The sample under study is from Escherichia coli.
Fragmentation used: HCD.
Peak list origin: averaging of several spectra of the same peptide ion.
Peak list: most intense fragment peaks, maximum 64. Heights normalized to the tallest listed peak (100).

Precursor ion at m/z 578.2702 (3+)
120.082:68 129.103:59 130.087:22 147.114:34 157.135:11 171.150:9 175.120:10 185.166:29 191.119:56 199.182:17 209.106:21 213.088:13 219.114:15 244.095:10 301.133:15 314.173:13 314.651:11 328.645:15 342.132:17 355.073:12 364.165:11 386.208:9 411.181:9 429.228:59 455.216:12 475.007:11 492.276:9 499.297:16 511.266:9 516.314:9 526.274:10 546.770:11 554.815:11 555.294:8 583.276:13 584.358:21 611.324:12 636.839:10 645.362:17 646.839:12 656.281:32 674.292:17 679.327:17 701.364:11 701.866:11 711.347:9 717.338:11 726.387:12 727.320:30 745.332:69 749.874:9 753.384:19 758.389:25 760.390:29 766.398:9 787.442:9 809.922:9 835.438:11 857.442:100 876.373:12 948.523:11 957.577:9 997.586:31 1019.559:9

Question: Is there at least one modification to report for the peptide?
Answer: The answer is no.

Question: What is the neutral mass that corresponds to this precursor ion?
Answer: 1731.789 Da = 3 × (m/z − 1.00728).

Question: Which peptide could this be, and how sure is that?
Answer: HYQSGTAMPDELQQK (firm, 99%)

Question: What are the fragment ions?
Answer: 129.103 (y1-H2O), 130.087 (y1-NH3), 147.114 (y1), 213.088 (internal PD), 301.133 (b2), 328.645 (b6-H2O²⁺), 342.132 (internal PDE), 364.165 (b7-H2O²⁺), 386.208 (y3-NH3), 411.181 (b3-H2O), 429.228 (y7²⁺), 455.216 (internal PDEL), 499.297 (y4-NH3), 516.314 (y4), 583.276 (internal PDELQ), 645.362 (y5), 656.281 (b6-H2O), 674.292 (b6), 717.338 (a7), 727.320 (b7-H2O), 745.332 (b7), 760.390 (y6), 857.442 (y7), 876.373 (b8)